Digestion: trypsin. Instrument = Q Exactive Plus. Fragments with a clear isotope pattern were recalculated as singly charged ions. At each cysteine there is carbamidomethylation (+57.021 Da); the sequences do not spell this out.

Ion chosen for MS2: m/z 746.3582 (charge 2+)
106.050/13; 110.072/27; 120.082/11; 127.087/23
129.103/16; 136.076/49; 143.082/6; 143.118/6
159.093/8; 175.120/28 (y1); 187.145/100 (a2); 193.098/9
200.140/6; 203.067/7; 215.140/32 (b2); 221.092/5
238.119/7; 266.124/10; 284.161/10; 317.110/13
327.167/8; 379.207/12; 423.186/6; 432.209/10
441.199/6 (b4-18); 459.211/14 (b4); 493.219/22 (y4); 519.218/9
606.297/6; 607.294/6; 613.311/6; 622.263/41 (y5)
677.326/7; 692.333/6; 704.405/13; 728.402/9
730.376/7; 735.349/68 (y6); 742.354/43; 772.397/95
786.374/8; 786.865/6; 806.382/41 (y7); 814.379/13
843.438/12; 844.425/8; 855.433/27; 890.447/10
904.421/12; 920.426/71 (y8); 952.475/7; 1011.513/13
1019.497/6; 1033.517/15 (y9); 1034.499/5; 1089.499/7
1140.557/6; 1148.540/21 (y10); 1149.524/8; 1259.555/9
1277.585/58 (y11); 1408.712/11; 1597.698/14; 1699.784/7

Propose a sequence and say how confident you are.
TIEDLNAIESCAR
Estimated probability: 99%

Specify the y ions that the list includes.
y1, y4, y5, y6, y7, y8, y9, y10 and y11.

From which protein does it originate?
Nitrite reductase (NAD(P)H) large subunit (norW_2, A0A144KB95), residues 131 to 143; number of other genes with the same peptide: 9.

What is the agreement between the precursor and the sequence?
The computed m/z is 746.3590; the error is therefore -1.1 ppm.